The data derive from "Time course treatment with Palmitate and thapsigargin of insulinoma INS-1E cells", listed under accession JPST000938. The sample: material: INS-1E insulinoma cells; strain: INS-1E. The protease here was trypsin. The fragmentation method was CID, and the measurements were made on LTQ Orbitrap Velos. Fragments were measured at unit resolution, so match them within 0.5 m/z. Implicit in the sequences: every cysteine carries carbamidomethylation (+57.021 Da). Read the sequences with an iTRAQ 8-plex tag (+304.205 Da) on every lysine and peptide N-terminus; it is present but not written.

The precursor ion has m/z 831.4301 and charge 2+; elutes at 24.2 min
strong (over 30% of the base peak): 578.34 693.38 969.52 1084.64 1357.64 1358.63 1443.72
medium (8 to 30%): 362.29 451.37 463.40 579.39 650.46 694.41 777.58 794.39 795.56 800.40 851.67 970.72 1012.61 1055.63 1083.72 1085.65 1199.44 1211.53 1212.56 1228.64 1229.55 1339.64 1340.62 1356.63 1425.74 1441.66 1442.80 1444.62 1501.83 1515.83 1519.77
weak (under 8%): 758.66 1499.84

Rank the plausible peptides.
{"GTDDTW[Dioxidation]AQK": 0.90}

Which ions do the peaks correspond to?
ion	m/z
b1	362.29
y1	451.37
b2	463.40
b3	578.34
y2	579.39
y3	650.46
b4	693.38
b4+i	694.41
b5	794.39
y5	969.52
b6	1012.61
y6	1084.64
y6+i	1085.65
b8	1211.53
b8+i	1212.56